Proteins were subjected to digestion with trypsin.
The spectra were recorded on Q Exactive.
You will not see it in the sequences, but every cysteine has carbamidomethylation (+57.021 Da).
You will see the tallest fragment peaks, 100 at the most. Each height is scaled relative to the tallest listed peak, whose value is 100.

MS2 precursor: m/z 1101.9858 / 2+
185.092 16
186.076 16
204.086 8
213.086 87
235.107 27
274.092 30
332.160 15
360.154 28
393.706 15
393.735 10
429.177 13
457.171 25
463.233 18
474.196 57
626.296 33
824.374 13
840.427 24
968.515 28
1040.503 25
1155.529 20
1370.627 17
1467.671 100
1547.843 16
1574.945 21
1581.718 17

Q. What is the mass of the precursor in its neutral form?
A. That works out to 2201.957 Da: (m/z − 1.00728) × 2.

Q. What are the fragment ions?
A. [(1467.671, "y13+"), (213.086, "internal PD"), (474.196, "internal PDFN"), (626.296, "y5+"), (360.154, "b3+"), (235.107, "a2+"), (1040.503, "y9+"), (457.171, "b4-H2O+"), (840.427, "y7+"), (1155.529, "y10+"), (463.233, "y4+"), (1581.718, "y14+"), (1370.627, "y12+"), (185.092, "internal PS"), (332.160, "a3+")]

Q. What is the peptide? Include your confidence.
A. DFPDFNPSQDAETLYNAMK
Assignment confidence: high, 98%

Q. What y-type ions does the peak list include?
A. y4, y5, y7, y9, y10, y12, y13 and y14.

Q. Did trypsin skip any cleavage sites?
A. None.